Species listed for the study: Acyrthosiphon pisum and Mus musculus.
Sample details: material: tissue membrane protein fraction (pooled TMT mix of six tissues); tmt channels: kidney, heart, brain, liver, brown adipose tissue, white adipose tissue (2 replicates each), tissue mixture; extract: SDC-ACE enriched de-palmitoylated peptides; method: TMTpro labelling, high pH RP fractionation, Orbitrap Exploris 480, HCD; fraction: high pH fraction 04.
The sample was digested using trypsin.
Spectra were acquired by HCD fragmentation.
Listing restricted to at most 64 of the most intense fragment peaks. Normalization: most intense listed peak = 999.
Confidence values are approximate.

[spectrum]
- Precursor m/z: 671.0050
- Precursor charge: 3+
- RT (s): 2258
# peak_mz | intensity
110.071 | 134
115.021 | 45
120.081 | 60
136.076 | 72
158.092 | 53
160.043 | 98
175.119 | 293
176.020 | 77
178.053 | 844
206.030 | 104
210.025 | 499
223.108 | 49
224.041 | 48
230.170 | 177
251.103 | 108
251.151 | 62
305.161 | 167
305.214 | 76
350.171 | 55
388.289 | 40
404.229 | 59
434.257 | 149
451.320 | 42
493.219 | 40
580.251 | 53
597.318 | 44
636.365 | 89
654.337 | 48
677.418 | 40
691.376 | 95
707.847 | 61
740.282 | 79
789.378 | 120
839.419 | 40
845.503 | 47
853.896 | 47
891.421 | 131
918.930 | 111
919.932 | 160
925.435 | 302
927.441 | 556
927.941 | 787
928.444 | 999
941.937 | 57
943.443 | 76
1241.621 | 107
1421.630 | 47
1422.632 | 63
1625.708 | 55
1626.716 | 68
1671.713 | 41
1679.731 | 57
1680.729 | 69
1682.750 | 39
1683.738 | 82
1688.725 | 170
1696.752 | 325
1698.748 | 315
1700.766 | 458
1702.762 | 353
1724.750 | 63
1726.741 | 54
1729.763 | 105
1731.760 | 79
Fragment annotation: 175.119 is y1 +R, 493.219 is y4 +AC[Carbamidomethyl]S, 580.251 is y5 +S, 740.282 is y6 +C[Carbamidomethyl], 707.847 is y10^2, 789.378 is y11^2 +Y, 434.257 is b1 +[TMTpro]-E, 597.318 is b2 +Y, 654.337 is b3 +G, 839.419 is b5 +GQ, 636.365 is b6^2 +K[TMTpro], 158.092 is y1-NH3, 136.076 is immonium Y, 305.214 is tag ion
Top hit: [TMTpro]-EYGGQK[TMTpro]C[Carbamidomethyl]SAC[Carbamidomethyl]SR, highly likely, 90%
PTMs: a TMTpro tag on the N-terminus, a TMTpro tag on K6, carbamidomethylation on C7 and carbamidomethylation on C10
Monoisotopic mass: 2009.9908 Da
Error: +1.2 ppm
Bond coverage: 8 of 11
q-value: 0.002
Protein match: Delta-1-pyrroline-5-carboxylate dehydrogenase, mitochondrial (Aldh4a1, Q8CHT0)
Observed mass: 2009.993 Da
Specificity: one end was not made by the enzyme
Order not fixed by the main ion series: G4-Q5, A9-S11